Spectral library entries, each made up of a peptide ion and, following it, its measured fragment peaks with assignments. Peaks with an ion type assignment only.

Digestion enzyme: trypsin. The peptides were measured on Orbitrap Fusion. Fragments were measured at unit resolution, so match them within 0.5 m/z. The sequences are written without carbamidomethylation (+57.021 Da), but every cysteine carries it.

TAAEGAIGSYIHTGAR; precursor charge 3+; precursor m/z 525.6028
136.06 401 Imm-Y
145.07 734 a2
173.07 999 b2
175.07 272 y1
244.12 294 b3
404.18 281 y4
481.22 323 y9^2
537.70 336 y10^2
541.22 393 y5
601.75 418 y12^2
654.24 263 y6
702.31 221 y14^2
817.40 191 y7
904.41 199 y8
961.42 594 y9
962.38 342 y9 iso1
Confidence: firm

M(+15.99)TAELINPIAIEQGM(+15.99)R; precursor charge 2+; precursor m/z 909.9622
175.08 213 y1
249.06 303 b2
449.14 306 b4
544.24 175 b5-H2O
562.22 435 b5
563.31 171 b5 iso1
636.23 242 y5
657.38 176 b6-H2O
675.28 277 b6
749.19 171 y6
771.43 176 b7-H2O
789.32 284 b7
820.39 295 y7
886.40 172 b8
1030.50 999 y9
1031.44 397 y9 iso1
1144.46 888 y10
1145.58 426 y10 iso1
1257.59 207 y11
Confidence: firm

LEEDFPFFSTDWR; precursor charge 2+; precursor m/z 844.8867
215.10 213 a2
243.10 265 b2
361.17 231 y2
487.24 93 b4
528.22 62 y8^2
606.28 77 a5
634.23 64 b5
664.29 132 y5
723.84 96 y11^2
811.28 134 y6
812.29 65 y6 iso1
958.45 67 y7
1025.44 61 b8
1055.43 999 y8
1056.44 512 y8 iso1
1202.50 145 y9
1203.53 125 y9 iso1
1317.48 82 y10
1446.57 79 y11
Confidence: firm

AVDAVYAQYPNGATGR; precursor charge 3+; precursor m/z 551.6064
136.12 564 Imm-Y
143.05 328 a2
157.10 86 y1-H2O
171.10 250 b2
215.12 103 y2-NH3
286.13 287 b3
357.13 203 b4
418.18 98 y8^2
456.20 105 b5
461.20 147 y5
575.24 235 y6
591.27 93 a6
655.26 133 y7-NH3
672.33 999 y7
673.30 363 y7 iso1
835.36 241 y8
836.36 97 y8 iso1
946.40 84 y9-NH3
1034.42 87 y10
Confidence: firm